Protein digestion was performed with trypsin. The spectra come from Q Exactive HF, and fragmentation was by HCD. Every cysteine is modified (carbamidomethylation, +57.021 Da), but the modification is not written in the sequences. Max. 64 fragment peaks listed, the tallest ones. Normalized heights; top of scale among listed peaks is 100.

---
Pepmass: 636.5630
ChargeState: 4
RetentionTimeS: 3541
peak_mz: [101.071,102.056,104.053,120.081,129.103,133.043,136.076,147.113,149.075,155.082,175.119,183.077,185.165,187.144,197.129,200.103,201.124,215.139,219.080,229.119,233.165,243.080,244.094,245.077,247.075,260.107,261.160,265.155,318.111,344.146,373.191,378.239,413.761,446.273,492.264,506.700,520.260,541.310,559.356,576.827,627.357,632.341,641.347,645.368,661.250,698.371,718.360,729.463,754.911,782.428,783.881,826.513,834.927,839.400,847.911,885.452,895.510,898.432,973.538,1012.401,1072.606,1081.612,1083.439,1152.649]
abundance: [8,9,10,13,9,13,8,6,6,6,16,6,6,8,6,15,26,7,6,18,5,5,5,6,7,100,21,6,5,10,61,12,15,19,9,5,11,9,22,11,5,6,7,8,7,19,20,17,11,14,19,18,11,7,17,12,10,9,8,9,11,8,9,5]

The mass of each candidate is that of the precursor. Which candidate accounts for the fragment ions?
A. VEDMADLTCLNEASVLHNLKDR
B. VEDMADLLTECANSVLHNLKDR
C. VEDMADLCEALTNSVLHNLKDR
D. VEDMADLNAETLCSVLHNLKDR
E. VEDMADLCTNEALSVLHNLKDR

Pick A, VEDMADLTCLNEASVLHNLKDR. In terms of matched b and y ions, the counts are 16 for A, 10 for B, 10 for C, 10 for D and 11 for E.

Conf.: 99%
Labelled peaks:
ion	m/z
immonium E	102.056
immonium M	104.053
immonium C(cam)	133.043
y1	175.119
a2	201.124
b2	229.119
int. DMA	318.111
b3	344.146
y9++	541.310
y10++	576.827
y5-H2O	627.357
y11-H2O++	632.341
y11++	641.347
y5	645.368
b6	661.250
y12++	698.371
y13++	754.911
y6	782.428
y14++	834.927
y15++	885.452
y7	895.510
y9	1081.612
y10	1152.649